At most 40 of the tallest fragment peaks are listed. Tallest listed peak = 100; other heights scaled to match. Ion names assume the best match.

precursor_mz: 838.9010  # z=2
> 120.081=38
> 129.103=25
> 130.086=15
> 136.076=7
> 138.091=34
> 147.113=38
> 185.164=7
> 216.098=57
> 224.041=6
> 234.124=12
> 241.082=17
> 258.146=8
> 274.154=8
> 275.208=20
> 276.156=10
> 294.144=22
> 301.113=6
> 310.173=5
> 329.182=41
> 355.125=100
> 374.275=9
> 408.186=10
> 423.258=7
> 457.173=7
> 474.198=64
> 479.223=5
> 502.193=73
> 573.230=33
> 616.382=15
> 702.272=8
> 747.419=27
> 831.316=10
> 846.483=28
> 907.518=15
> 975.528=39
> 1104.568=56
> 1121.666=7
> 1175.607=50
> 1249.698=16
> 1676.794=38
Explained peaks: 120.081 [imm(F)] | 129.103 [y1-H2O+] | 130.086 [y1-NH3+] | 147.113 [y1+] | 241.082 [b2+] | 275.208 [y2+] | 355.125 [b3+] | 374.275 [y3+] | 474.198 [a4+] | 502.193 [b4+] | 573.230 [b5+] | 616.382 [y5+] | 702.272 [b6+] | 747.419 [y6+] | 831.316 [b7+] | 846.483 [y7+] | 975.528 [y8+] | 1104.568 [y9+] | 1175.607 [y10+] | 1676.794 [precursor+]
Proposed peptide: (pyro)-QENFAEEVMNQVKK - 99%
Formula: C72H113N19O25S | Calculated mass: 1675.7876 Da | Mass error: -0.1 ppm | Share of listed intensity explained: 71% | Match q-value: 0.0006 | Order not fixed by the main ion series: Q1-E2, N10-Q11

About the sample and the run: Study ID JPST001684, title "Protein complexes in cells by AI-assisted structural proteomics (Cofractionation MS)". The sample was sourced from Bacillus subtilis subsp. subtilis str. 168. Experimental condition: strain: 168. Proteolysis was carried out with trypsin. Spectra were acquired on Q Exactive.